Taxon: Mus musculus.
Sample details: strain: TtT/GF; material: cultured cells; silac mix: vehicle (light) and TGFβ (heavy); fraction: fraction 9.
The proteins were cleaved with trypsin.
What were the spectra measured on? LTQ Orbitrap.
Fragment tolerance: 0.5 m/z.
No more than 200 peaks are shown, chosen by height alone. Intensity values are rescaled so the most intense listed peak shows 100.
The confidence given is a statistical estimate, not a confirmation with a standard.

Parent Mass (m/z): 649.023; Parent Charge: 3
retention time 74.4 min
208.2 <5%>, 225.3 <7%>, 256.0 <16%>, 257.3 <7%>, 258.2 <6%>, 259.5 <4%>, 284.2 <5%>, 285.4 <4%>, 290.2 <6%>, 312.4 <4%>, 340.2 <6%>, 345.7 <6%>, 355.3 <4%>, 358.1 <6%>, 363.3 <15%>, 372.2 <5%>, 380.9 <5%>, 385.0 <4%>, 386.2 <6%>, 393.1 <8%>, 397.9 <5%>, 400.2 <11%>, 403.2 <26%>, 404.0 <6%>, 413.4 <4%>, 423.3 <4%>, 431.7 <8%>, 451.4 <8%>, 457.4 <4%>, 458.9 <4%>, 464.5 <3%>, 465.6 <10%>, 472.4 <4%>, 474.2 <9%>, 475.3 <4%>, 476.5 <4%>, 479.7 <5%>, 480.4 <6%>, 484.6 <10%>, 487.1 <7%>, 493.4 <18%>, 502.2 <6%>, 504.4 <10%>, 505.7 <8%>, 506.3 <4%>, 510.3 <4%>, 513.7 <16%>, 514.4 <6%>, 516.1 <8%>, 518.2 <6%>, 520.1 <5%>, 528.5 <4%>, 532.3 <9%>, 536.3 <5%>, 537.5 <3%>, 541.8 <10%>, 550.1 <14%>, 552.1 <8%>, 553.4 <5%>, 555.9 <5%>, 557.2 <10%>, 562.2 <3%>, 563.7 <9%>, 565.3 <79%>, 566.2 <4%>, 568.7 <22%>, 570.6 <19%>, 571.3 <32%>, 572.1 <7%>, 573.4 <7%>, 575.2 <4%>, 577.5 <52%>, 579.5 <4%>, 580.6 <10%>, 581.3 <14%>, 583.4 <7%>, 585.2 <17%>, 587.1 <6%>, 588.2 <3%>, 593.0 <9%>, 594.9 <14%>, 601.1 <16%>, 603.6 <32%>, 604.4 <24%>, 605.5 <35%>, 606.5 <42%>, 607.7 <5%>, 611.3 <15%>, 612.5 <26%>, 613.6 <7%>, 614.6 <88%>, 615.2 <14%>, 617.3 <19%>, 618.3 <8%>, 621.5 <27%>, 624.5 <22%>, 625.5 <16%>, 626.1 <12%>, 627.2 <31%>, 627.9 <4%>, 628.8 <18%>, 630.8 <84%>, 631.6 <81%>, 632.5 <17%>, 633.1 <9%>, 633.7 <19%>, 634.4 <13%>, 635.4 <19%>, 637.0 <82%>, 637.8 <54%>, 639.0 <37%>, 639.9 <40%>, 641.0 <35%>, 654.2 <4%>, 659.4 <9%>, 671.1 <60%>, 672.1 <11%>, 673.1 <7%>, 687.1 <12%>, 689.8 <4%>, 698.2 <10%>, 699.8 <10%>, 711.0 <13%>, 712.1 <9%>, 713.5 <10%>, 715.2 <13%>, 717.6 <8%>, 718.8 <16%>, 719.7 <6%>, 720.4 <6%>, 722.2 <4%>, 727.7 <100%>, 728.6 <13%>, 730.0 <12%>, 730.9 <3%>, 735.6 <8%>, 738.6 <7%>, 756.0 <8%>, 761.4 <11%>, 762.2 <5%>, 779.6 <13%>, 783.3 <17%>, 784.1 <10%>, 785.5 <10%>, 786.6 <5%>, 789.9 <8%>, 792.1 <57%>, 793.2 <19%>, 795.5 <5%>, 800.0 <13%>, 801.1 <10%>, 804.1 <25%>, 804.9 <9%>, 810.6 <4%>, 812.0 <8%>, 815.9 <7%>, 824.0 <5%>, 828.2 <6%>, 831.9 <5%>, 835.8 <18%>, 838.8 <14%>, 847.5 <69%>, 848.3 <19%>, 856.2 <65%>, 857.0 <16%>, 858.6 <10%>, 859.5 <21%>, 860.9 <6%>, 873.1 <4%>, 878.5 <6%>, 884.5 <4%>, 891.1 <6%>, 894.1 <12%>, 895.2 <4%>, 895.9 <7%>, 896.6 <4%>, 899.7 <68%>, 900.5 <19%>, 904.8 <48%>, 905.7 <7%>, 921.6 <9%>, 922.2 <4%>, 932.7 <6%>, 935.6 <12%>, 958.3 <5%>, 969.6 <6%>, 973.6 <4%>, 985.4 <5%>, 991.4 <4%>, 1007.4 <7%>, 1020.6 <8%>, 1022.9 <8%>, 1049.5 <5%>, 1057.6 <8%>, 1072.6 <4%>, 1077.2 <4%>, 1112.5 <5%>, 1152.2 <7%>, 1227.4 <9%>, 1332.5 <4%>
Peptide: FSQELLSNGELNHLPLK(+6)
Match confidence: confident
Competing matches: n/a
PTMs: a heavy SILAC label on K17; Molecular formula: C81[13C]6H139N23O27; Cleavages seen: 7 of 16; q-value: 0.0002; Residues the ladder does not order: Q3-L5, S7-N8, E10-L14, P15-K17
What each peak is:
363.3 → y3
474.2 → b4-H2O
513.7 → y9++
571.3 → y10++ or y15+++
605.5 → b5 or y11-H2O++
614.6 → y11++
671.1 → y12++
727.7 → y13++ or y6
792.1 → y14++ or b14++
856.2 → y15++
899.7 → y16++
969.6 → y8